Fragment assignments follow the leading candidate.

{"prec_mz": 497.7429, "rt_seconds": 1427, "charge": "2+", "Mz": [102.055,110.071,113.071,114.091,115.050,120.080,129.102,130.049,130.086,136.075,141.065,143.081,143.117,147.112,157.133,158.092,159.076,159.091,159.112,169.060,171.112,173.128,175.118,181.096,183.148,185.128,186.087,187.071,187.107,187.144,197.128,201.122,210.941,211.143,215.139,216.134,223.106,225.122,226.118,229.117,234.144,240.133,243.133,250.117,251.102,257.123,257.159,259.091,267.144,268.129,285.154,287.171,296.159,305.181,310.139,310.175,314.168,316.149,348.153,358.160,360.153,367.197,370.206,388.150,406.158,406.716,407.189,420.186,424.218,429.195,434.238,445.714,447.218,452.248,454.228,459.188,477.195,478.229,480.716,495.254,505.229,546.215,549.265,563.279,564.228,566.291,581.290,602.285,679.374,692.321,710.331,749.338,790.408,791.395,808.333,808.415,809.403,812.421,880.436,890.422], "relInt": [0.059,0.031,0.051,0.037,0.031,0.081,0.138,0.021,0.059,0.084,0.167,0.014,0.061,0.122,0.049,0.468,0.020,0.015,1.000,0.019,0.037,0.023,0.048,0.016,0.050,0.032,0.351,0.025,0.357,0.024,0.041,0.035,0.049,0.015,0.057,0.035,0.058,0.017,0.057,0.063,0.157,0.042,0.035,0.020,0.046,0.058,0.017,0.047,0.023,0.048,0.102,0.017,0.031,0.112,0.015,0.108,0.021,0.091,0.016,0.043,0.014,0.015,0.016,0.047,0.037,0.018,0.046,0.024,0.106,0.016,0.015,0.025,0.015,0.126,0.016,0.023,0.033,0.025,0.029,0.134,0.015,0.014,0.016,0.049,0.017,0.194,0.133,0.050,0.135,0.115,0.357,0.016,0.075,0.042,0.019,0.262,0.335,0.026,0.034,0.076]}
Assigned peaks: 147.112 = y1+, 234.144 = y2+, 305.181 = y3+, 452.248 = y4+, 581.290 = y5+, 710.331 = y6+, 809.403 = y7+, 880.436 = y8+, 186.087 = b2+, 285.154 = b3+, 129.102 = y1-H2O+, 130.086 = y1-NH3+, 216.134 = y2-H2O+, 287.171 = y3-H2O+, 434.238 = y4-H2O+, 563.279 = y5-H2O+, 692.321 = y6-H2O+, 791.395 = y7-H2O+, 169.060 = b2-NH3+, 267.144 = b3-H2O+, 268.129 = b3-NH3+, 158.092 = a2+, 257.159 = a3+, 348.153 = internal EFA, 358.160 = internal VEE, 388.150 = internal EEF-H2O, 406.158 = internal EEF, 429.195 = internal AVEE, 477.195 = internal EEFA, 505.229 = internal VEEF, 102.055 = Imm-E, 120.080 = Imm-F
Possible peptides:
1) NAVEEFASK | very high
Elemental formula: C43H67N11O16
Calculated mass: 993.4767 Da
Mass error: -5.5 ppm
Share of listed intensity explained: 42%
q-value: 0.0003

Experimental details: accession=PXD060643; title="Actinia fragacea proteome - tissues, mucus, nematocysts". The sample analysed here came from Actinia fragacea. Protease: trypsin. Precursors were fragmented using HCD; instrument: Q Exactive HF.